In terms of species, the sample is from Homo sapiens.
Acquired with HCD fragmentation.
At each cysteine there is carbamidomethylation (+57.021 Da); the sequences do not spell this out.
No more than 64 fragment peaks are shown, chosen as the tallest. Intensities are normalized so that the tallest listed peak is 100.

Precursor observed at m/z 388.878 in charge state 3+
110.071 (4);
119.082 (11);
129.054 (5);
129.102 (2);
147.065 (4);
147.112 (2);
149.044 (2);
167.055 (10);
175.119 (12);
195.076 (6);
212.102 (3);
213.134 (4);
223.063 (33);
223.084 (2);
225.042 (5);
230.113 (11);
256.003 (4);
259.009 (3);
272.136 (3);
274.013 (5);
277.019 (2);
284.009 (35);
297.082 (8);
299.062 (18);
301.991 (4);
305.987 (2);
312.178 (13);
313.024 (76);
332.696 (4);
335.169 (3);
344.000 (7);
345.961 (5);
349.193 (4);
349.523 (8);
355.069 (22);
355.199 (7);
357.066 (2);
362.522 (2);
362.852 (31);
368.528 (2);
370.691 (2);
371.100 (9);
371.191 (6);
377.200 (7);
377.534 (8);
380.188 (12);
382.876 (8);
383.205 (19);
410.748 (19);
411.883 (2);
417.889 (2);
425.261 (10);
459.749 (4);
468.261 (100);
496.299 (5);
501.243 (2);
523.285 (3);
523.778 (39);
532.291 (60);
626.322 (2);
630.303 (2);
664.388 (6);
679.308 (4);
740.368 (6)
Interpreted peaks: 110.07 (Imm-H), 175.12 (y1), 212.10 (b2-H2O), 213.13 (y3++), 230.11 (b2), 272.14 (int(DR)), 312.18 (y2), 332.70 (y6++), 335.17 (b6++), 355.20 (y9+++), 370.69 (b7++), 382.88 (precursor-H2O+++), 383.21 (precursor-NH3+++), 410.75 (y7++), 425.26 (y3), 459.75 (y8-NH3++), 468.26 (y8++), 496.30 (y4), 501.24 (b4), 523.29 (y9-H2O++), 523.78 (y9-NH3++), 532.29 (y9++), 664.39 (y6), 740.37 (b7)
Peptide: TQDRPAAIHR (99%)
Calculated mass: 1163.6160 Da | Protein match: Protein cordon-bleu (COBL, O75128) | Taxon: Homo sapiens | Measured neutral mass: 1163.612 Da | Residues whose order the peaks leave open: P5-A6